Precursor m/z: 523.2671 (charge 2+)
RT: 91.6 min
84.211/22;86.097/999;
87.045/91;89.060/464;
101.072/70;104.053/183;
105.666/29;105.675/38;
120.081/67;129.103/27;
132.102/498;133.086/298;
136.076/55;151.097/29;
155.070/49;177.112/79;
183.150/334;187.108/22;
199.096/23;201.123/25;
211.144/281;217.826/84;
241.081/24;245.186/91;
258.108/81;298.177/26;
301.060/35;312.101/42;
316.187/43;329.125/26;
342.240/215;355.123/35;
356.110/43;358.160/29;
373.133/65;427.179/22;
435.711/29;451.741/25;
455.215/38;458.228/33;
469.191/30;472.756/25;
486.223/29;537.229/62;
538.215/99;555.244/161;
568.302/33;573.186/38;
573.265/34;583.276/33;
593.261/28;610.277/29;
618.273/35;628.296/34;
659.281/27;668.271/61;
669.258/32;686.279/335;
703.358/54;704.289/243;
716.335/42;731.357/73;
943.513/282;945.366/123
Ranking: {"QEDLSMPLI": "almost certain, 99%"}
Modifications: none; Molecular formula: C45H76N10O16S; Monoisotopic mass: 1044.5161 Da; Mass error: +3.3 ppm; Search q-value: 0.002; Protein match: Coronin-2B (CORO2B, Q9UQ03); Protein positions: 255-263; Observed mass: 1044.520 Da
Peak assignments: 86.10 (immonium L/I); 101.07 (a1); 104.05 (immonium M); 132.10 (y1); 183.15 (PL-CO internal); 201.12 (LS internal); 211.14 (PL internal); 241.08 (b2-NH3); 245.19 (y2); 258.11 (b2); 342.24 (y3); 355.12 (b3-H2O); 356.11 (b3-NH3); 358.16 (EDL internal); 373.13 (b3); 458.23 (a4); 469.19 (b4-NH3); 486.22 (b4); 555.24 (b5-H2O); 686.28 (b6-H2O); 704.29 (b6)

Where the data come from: Material from Homo sapiens was analysed. Experimental condition: extract: MHC class I immunoprecipitated peptides. Digestion enzyme: none used. Spectra were acquired on orbitrap.